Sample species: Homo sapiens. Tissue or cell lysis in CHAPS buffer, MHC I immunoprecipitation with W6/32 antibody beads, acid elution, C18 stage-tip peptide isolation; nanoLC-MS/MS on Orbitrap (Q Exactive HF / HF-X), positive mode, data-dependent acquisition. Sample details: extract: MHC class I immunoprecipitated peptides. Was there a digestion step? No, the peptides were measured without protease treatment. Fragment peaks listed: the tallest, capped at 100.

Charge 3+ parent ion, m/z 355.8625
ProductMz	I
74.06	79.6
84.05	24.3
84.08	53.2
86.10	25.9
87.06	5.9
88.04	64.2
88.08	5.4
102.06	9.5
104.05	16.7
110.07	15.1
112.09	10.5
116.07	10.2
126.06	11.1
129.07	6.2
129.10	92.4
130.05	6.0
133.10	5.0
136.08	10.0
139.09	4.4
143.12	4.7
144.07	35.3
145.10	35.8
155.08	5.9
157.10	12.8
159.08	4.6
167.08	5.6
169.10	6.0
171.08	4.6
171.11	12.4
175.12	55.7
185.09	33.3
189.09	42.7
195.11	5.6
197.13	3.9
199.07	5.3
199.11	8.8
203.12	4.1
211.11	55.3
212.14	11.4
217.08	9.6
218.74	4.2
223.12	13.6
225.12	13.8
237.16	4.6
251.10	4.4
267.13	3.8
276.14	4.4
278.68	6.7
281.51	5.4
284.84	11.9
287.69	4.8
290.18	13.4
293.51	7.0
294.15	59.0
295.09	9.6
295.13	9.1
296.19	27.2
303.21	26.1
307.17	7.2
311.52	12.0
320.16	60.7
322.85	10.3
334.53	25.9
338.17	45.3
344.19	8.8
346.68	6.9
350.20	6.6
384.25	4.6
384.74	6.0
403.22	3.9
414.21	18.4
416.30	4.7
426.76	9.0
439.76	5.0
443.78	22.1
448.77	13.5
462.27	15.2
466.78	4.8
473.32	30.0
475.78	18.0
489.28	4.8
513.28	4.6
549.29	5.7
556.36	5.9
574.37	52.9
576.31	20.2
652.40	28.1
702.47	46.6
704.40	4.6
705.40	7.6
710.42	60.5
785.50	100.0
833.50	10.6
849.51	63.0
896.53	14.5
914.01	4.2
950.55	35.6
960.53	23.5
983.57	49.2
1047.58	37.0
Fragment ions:
175.12 → y1
303.21 → y2
416.30 → y3
473.32 → y4
237.16 → y4++
574.37 → y5
287.69 → y5++
702.47 → y6
849.51 → y7
950.55 → y8
475.78 → y8++
217.08 → b2
556.36 → y5-H2O
278.68 → y5-H2O++
785.50 → y7-CH4SO
443.78 → y8-CH4SO++
199.07 → b2-H2O
88.04 → a1
189.09 → a2
334.53 → prec-CH4SO+++
74.06 → imm T
84.08 → imm K-NH3
86.10 → imm L/I
104.05 → imm M
112.09 → imm R-NH3
Sequence: DTM(+15.99)KTGLKR (very high)
Modifications: oxidation on M3
Intensity explained: 41%
Cleavages seen: 8 of 8
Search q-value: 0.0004
Species: Homo sapiens
Residues the ladder does not order: none